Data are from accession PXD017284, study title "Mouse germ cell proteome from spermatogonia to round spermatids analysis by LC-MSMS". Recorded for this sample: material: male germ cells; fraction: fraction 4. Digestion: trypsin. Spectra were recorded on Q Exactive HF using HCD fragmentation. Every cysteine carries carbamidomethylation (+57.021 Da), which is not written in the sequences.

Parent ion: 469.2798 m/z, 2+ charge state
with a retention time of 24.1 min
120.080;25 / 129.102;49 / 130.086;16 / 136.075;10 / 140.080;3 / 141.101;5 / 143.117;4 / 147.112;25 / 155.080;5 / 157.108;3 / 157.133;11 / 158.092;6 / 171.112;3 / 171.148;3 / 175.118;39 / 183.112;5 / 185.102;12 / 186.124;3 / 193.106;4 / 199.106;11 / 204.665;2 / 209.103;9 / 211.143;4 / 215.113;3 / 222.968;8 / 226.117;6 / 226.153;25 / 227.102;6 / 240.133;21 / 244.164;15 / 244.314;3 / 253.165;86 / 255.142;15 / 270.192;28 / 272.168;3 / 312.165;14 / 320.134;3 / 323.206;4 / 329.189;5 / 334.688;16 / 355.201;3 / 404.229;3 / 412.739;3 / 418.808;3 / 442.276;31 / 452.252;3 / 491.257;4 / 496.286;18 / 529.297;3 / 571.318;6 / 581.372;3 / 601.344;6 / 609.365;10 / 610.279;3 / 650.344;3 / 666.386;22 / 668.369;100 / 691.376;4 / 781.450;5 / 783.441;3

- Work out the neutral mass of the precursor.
  936.545 Da, found by subtracting 1.00728 from the m/z and multiplying the difference by 2.

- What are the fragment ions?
  int(LG-CO)	143.12
int(GP)	155.08
y_1-H2O	157.11
y_1-NH3	158.09
int(LG)	171.11
y_1	175.12
int(PE-CO)	199.11
int(PE)	227.10
b_4-NH3++	240.13
b_2-NH3	253.17
y_2-NH3	255.14
b_2	270.19
y_2	272.17
y_3-NH3	312.17
y_3	329.19
y_6++	334.69
y_7-NH3++	404.23
y_7++	412.74
y_4	442.28
b_4	496.29
y_5	571.32
a_5	581.37
b_5	609.37
b_6	666.39
y_6	668.37

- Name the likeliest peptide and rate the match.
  {"LRPELGPR": 0.99}

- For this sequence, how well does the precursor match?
  Calculated m/z: 469.2825; error: -5.8 ppm.